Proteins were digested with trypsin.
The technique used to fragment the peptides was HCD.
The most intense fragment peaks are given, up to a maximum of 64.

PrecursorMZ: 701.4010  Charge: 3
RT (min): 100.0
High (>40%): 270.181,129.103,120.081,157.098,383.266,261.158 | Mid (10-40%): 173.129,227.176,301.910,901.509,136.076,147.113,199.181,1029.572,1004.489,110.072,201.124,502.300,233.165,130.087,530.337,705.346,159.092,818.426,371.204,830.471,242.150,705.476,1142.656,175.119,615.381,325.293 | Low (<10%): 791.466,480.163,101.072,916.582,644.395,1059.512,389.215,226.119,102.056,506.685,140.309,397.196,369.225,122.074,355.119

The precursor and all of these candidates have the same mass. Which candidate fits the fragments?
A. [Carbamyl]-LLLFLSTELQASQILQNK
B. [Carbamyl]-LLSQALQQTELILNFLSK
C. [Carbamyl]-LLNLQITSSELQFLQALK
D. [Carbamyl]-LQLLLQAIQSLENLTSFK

The answer is A. The b and y ion matches total 13 for A, 3 for B, 3 for C and 2 for D.

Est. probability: 99%
Peaks accounted for: 101.072 = Imm-Q; 102.056 = Imm-E; 120.081 = Imm-F; 129.103 = a1; 130.087 = y1-NH3; 147.113 = y1; 157.098 = b1; 173.129 = int(LS-CO); 199.181 = int(LL-CO); 201.124 = int(LS); 227.176 = int(LL); 242.150 = int(LQ); 261.158 = y2; 270.181 = b2; 371.204 = y3-H2O; 383.266 = b3; 389.215 = y3; 502.300 = y4; 530.337 = b4; 615.381 = y5; 830.471 = y7; 901.509 = y8; 1029.572 = y9; 1142.656 = y10